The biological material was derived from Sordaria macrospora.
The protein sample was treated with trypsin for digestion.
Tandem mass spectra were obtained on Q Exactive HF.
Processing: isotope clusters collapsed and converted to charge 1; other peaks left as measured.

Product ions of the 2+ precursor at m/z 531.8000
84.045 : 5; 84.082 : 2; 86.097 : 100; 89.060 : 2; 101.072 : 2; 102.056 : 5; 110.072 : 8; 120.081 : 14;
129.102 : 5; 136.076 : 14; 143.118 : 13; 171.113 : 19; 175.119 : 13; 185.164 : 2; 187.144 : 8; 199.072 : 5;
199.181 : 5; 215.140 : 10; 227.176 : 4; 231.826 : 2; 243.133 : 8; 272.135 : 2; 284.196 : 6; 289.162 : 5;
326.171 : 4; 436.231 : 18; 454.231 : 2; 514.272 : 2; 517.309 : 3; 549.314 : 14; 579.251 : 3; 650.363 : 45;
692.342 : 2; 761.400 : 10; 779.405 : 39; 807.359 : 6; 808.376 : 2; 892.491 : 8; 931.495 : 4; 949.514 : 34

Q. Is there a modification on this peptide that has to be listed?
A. No modifications to list.

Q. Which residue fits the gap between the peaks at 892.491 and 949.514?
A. Subtraction gives 57.023, which matches the residue mass of glycine (G) (57.021).

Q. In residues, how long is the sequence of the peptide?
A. 9 residues in total.

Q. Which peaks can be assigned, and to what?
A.
immonium E-H2O 84.045
immonium L/I 86.097
immonium E 102.056
immonium F 120.081
a2 143.118
b2 171.113
y1 175.119
int. TL-CO 187.144
int. TL 215.140
int. LE 243.133
y2-NH3 272.135
b3 284.196
y2 289.162
y3 436.231
y4 549.314
y5 650.363
y6-H2O 761.400
y6 779.405
y7 892.491
y8-H2O 931.495
y8 949.514

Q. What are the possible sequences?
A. LGLETLFNR 99%

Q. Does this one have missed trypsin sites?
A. No, none.

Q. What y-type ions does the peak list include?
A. y1, y2, y3, y4, y5, y6, y7 and y8.